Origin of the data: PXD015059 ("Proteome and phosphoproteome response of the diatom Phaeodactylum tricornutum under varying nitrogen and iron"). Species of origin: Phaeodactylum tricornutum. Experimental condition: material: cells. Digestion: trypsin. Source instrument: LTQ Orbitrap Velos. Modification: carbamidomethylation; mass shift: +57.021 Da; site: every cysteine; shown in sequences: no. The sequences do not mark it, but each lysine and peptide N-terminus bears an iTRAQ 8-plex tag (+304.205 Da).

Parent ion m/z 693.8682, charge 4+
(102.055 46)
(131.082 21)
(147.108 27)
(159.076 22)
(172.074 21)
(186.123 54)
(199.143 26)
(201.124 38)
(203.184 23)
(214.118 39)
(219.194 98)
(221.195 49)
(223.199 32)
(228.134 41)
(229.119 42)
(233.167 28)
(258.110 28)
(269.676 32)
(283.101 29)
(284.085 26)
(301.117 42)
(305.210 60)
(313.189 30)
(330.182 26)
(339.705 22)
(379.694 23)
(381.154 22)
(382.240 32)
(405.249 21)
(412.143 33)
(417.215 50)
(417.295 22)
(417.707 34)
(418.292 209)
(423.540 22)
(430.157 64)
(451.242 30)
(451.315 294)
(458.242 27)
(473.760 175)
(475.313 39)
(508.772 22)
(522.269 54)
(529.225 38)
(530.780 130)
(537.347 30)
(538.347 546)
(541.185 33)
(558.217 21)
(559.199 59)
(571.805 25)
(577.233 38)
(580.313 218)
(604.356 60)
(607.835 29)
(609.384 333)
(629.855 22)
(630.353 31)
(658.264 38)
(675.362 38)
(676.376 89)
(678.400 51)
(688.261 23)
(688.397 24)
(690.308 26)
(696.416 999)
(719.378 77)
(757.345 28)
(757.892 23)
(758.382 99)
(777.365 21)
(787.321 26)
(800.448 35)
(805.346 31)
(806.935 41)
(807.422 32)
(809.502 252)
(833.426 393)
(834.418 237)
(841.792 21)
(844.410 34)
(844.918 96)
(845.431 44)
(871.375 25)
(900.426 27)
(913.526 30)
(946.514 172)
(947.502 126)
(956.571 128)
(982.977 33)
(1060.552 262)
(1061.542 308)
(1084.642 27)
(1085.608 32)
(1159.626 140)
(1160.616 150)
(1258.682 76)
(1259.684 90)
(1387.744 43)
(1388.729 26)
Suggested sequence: LGEDNINVVEGNEQ[Deamidated]FISASK
Assignment confidence: 0.50
Alternative assignments: LGEDNINVVEGNEQFISASK as its M+1 isotope (prob. 0.30); LGEDNINVVEGN[Deamidated]EQFISASK (prob. 0.15)
Taxon: Bos taurus
Precursor neutral mass: 2771.444 Da
Annotated peaks under the best match:
y1: 451.315
y2: 538.347
y2^2+: 269.676
y3: 609.384
y4: 696.416
y5: 809.502
y5^2+: 405.249
y6: 956.571
y7: 1085.608
y8^2+: 607.835
y11^2+: 757.892
y12^2+: 807.422
b1: 418.292
b2: 475.313
b3: 604.356
b4: 719.378
b5: 833.426
b6: 946.514
b7: 1060.552
b8: 1159.626
b9: 1258.682
b10: 1387.744
y4-18: 678.400
y4-18^2+: 339.705
int(SA-28): 131.082
int(SA): 159.076
int(NV-28): 186.123
int(VV): 199.143
int(IS): 201.124
int(NV): 214.118
int(NI): 228.134
int(VE): 229.119
int(EGNE): 430.157
immonium E: 102.055
whole tag: 305.210
b9 13C: 1259.684